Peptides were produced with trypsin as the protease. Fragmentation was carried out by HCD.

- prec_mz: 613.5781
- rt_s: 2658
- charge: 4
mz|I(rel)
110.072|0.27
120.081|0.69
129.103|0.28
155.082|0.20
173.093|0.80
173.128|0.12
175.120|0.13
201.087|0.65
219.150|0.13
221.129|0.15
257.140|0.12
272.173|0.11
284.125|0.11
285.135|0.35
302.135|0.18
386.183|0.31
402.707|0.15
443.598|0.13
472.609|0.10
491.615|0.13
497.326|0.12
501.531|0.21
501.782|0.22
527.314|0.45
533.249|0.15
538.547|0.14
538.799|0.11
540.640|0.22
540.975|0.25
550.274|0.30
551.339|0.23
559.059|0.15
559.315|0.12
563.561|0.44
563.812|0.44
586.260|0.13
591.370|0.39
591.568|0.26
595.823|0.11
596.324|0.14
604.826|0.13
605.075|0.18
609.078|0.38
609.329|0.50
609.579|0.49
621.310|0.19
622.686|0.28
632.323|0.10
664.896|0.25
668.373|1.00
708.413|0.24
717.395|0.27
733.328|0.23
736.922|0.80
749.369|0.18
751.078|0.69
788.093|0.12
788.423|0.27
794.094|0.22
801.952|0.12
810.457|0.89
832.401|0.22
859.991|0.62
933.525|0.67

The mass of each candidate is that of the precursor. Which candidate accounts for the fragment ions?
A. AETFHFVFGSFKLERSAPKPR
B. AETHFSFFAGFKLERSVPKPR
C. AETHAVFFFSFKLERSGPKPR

Select A (AETFHFVFGSFKLERSAPKPR).

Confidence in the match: 99%
Fragment ions: Imm-H (110.072); Imm-F (120.081); a(2) (173.093); y(1) (175.120); b(2) (201.087); internal FH-CO (257.140); y(2) (272.173); b(3)-H2O (284.125); internal FH (285.135); b(3) (302.135); internal TFH (386.183); y(11)³⁺ (443.598); y(12)³⁺ (472.609); y(13)³⁺ (491.615); y(9)²⁺ (527.314); internal TFHF (533.249); y(14)³⁺ (540.640); y(14)³⁺ iso1 (540.975); y(19)⁴⁺ (563.561); y(19)⁴⁺ iso1 (563.812); b(5) (586.260); y(20)⁴⁺ (595.823); p-H2O⁴⁺ (609.078); p-NH3⁴⁺ (609.329); p-NH3⁴⁺ iso1 (609.579); y(16)³⁺ (622.686); y(11)²⁺ (664.896); y(17)³⁺ (668.373); y(12)²⁺ (708.413); y(18)³⁺ (717.395); b(6) (733.328); y(13)²⁺ (736.922); y(19)³⁺ (751.078); y(20)³⁺ (794.094); y(14)²⁺ (810.457); b(7) (832.401); y(15)²⁺ (859.991); y(16)²⁺ (933.525)